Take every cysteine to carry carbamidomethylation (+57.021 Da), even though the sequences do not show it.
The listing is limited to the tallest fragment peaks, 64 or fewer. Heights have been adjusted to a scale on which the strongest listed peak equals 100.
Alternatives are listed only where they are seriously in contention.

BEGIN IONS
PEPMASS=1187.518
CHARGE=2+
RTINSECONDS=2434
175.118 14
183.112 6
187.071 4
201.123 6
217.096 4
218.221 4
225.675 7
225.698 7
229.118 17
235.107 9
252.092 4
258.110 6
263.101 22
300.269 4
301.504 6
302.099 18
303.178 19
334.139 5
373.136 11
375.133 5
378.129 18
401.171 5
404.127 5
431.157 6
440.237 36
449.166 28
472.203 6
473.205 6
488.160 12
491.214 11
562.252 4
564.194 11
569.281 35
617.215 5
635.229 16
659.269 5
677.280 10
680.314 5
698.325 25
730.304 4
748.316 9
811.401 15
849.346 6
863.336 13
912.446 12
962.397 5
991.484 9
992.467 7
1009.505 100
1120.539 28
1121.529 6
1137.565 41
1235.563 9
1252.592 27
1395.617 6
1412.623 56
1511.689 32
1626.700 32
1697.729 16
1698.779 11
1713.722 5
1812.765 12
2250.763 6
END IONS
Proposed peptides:
1. IDFDADADVCDQPTLEEHQR - secure
Chemical formula: C98H148N28O39S | Monoisotopic mass: 2373.0179 Da | Explained intensity: 84% | Bonds covered: 17 of 19 | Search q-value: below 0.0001 | Precursor neutral mass: 2373.021 Da
Matched peaks: y1 (175.118); y2 (303.178); y3 (440.237); y4 (569.281); y5 (698.325); y6 (811.401); y7 (912.446); y8 (1009.505); y9 (1137.565); y10 (1252.592); y11 (1412.623); y12 (1511.689); y13 (1626.700); y14 (1697.729); y15 (1812.765); b2 (229.118); b4 (491.214); b5 (562.252); b6 (677.280); b7 (748.316); b8 (863.336); b9 (962.397); y5-H2O (680.314); y8-H2O (991.484); y8-NH3 (992.467); y9-NH3 (1120.539); y10-NH3 (1235.563); y11-NH3 (1395.617); b4-H2O (473.205); b6-H2O (659.269); b7-H2O (730.304); a2 (201.123); internal DA (187.071); internal DF-CO (235.107); internal ADA (258.110); internal DF (263.101); internal DAD (302.099); internal FDA (334.139); internal DADA (373.136); internal DVC (375.133); internal DFD (378.129); internal DFDA (449.166)

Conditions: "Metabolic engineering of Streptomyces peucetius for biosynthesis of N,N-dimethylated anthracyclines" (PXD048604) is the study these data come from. Sample origin: Streptomyces peucetius subsp. caesius. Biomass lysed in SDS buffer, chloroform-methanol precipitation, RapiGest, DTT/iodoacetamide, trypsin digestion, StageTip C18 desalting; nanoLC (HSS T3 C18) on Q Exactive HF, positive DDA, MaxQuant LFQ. The digestion used trypsin. The instrument in this experiment was Q Exactive HF; ions were fragmented by HCD.